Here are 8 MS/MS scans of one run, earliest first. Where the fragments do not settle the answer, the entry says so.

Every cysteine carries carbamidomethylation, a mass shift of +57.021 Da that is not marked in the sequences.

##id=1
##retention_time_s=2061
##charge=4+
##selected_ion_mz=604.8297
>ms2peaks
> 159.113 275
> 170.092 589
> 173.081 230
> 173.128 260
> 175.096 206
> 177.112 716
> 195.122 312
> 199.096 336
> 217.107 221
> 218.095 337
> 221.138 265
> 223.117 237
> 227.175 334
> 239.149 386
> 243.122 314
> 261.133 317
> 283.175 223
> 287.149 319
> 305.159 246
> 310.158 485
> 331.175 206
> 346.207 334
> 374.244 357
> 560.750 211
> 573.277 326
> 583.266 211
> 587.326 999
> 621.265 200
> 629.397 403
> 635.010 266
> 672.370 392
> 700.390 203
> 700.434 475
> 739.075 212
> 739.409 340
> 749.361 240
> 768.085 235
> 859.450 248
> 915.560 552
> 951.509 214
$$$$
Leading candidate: GGSSLLAIKKYITATYKCDAQK (strong, 90%)
Modifications: only the fixed ones
Mass error: +2.7 ppm
Neutral mass: 2415.290 Da
Marked peaks:
mz,ion
346.207,y3
621.265,y5
749.361,y6
859.450,y14++
951.509,y16++
672.370,y17+++
739.075,y19+++
768.085,y20+++
739.409,y19+++ M+1

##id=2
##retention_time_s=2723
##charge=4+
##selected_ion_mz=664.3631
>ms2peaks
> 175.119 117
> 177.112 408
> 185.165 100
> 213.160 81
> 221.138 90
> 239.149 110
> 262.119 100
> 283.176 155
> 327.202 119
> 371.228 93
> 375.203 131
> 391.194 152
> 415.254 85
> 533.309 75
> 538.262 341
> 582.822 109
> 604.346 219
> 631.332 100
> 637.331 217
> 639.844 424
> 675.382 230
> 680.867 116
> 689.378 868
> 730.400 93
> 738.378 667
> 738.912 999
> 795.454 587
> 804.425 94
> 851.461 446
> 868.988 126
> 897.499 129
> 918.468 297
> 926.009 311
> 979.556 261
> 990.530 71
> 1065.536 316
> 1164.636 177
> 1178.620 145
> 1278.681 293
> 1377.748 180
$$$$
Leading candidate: FKGTVAAEGGFLVVNGQKITVFSER (very strong, 99%)
Modifications: none
Mass error: +0.2 ppm
Neutral mass: 2653.423 Da
Marked peaks:
mz,ion
175.119,y1
391.194,y3
538.262,y4
637.331,y5
738.378,y6
851.461,y7
979.556,y8
1164.636,y10
582.822,y10++
1278.681,y11
639.844,y11++
1377.748,y12
689.378,y12++
738.912,y13++
795.454,y14++
868.988,y15++
897.499,y16++
926.009,y17++
990.530,y18++
533.309,b5
604.346,b6
675.382,b7
804.425,b8
918.468,b10
1065.536,b11
1178.620,b12
631.332,y11-NH3++
680.867,y12-NH3++
730.400,y13-NH3++
185.165,internal LV-CO
213.160,internal LV
262.119,internal GGF
375.203,internal GGFL

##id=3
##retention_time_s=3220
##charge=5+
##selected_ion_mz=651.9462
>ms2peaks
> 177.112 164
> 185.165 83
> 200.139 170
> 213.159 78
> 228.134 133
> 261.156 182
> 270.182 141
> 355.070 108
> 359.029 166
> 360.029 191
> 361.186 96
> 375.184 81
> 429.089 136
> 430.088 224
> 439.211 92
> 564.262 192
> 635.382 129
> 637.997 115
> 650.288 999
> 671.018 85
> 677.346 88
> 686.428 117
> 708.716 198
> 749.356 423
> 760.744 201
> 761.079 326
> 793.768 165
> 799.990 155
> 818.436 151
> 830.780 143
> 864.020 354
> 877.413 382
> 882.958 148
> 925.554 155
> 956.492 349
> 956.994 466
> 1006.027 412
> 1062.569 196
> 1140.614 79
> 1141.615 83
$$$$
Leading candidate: SRGFSDVQVGVIVFEETKRYPALLTSDGGK (strong, 90%)
Modifications: none
Mass error: +0.3 ppm
Neutral mass: 3254.695 Da
Marked peaks:
mz,ion
261.156,y3
564.262,y6
677.346,y7
818.436,y15++
882.958,y16++
956.492,y17++
637.997,y17+++
1006.027,y18++
671.018,y18+++
1062.569,y19++
708.716,y19+++
1140.614,y21++
760.744,y21+++
793.768,y22+++
650.288,b6
749.356,b7
375.184,b7++
877.413,b8
439.211,b8++
185.165,internal VI-CO
200.139,internal VQ-CO
213.159,internal VI
228.134,internal VQ
270.182,internal GVI
761.079,y21+++ M+1
956.994,y17++ M+1

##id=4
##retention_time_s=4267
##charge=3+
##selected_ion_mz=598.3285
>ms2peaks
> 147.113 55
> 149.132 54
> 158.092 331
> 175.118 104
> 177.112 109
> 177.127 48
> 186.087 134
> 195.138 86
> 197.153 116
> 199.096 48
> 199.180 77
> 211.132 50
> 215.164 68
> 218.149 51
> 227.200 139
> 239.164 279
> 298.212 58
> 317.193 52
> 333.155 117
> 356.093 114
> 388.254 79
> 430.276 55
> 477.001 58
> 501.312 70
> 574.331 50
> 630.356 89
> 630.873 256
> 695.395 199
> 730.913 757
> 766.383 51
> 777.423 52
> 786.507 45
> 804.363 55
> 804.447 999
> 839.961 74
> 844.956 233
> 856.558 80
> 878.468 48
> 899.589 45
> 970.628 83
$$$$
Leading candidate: NAFAELRITFEALAAR (very strong, 99%)
Modifications: none
Mass error: +0.3 ppm
Taxon: Drosophila melanogaster
Neutral mass: 1791.964 Da
Marked peaks:
mz,ion
175.118,y1
317.193,y3
430.276,y4
501.312,y5
630.356,y6
777.423,y7
878.468,y8
574.331,y10++
630.873,y11++
695.395,y12++
730.913,y13++
804.447,y14++
839.961,y15++
186.087,b2
333.155,b3
158.092,a2

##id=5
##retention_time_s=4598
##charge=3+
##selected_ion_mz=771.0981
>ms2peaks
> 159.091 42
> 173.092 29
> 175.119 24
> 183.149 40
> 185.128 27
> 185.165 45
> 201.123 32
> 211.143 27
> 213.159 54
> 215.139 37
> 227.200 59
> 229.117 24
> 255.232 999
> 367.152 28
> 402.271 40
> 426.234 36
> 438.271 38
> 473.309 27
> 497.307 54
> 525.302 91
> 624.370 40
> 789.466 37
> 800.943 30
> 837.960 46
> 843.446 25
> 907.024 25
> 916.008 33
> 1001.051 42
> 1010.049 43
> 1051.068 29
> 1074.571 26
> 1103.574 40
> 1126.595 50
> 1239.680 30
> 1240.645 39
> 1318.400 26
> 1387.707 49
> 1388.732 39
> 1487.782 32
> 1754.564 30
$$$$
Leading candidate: LPTTSIVIVFHNEAWTTLLR (strong, 90%)
Modifications: none
Mass error: -0.5 ppm
Taxon: Drosophila melanogaster
Neutral mass: 2310.272 Da
Marked peaks:
mz,ion
175.119,y1
789.466,y6
1103.574,y9
1240.645,y10
1387.707,y11
1051.068,y18++
211.143,b2
183.149,a2
159.091,imm. W

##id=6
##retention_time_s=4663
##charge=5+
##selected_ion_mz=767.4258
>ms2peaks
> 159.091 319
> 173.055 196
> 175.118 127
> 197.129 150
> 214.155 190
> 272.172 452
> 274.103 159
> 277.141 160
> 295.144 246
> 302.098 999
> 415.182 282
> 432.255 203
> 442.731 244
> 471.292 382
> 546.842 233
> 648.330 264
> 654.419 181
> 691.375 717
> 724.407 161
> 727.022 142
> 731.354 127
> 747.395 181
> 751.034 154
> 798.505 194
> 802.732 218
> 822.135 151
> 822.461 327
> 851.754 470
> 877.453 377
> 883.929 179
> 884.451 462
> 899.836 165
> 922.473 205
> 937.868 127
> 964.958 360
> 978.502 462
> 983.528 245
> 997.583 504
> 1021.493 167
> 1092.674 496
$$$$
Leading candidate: QINNGVFIKLNKATINMLRIAEPYITWGYPNLK (weak, 60%) or another sequence or form (weak, 40%)
Neutral mass: 3832.093 Da
Marked peaks:
mz,ion
471.292,y4
691.375,y6
877.453,y7
978.502,y8
214.155,a2
159.091,imm. W
Probable second peptide in the scan: DGEIVFGVAHIYASFNDTFVHVTDLSGR (4+, m/z 767.38): b2 173.055, y1 175.118, b3 302.098, b4 415.182, y4 432.255, y6 648.330, y7 747.395, y9 983.528

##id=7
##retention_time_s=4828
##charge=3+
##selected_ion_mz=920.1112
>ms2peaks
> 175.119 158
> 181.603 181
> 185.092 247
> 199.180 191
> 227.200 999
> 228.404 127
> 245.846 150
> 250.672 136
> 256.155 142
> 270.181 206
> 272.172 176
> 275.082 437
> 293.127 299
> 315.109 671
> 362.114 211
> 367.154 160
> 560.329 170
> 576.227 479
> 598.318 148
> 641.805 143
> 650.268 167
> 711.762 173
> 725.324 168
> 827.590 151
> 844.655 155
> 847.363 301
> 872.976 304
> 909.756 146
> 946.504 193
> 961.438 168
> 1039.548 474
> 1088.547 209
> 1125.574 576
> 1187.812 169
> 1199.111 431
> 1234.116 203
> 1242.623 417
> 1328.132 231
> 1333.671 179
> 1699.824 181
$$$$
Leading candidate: NCSFGDWFVLMRVGNNISPELFR (strong, 90%)
Modifications: only the fixed ones
Mass error: -1.4 ppm
Taxon: Drosophila melanogaster
Neutral mass: 2757.312 Da
Marked peaks:
mz,ion
175.119,y1
872.976,y15++
946.504,y16++
1039.548,y17++
1125.574,y19++
1199.111,y20++
1242.623,y21++
275.082,b2
362.114,b3
1088.547,y18-NH3++
1234.116,y21-NH3++

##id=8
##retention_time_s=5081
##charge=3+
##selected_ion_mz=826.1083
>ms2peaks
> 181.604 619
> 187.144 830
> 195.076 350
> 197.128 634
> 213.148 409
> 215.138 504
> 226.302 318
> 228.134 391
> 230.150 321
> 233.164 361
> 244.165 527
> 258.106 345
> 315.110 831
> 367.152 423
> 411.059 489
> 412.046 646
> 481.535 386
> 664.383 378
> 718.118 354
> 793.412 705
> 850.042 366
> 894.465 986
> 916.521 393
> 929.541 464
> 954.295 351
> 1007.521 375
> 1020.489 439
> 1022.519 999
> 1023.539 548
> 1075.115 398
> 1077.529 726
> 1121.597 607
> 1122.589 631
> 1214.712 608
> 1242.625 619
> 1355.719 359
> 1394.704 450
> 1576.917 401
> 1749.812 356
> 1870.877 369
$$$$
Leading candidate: YKPSYILFTEIVQTEQTFLR (strong, 90%)
Modifications: none
Mass error: -0.8 ppm
Taxon: Drosophila melanogaster
Neutral mass: 2475.303 Da
Marked peaks:
mz,ion
664.383,y5
793.412,y6
894.465,y7
1022.519,y8
1121.597,y9
1242.625,b10
1355.719,b11

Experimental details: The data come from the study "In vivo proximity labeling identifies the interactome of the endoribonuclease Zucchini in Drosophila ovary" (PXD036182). organism=Drosophila melanogaster. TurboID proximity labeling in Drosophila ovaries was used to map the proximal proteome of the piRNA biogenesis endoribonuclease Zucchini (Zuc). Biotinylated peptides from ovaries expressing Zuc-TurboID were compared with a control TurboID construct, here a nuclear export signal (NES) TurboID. Recorded for this sample: material: ovary; extract: streptavidin-enriched biotinylated peptides. Peptides were generated by digestion with trypsin. Instrument: Orbitrap Eclipse (fragmentation by HCD).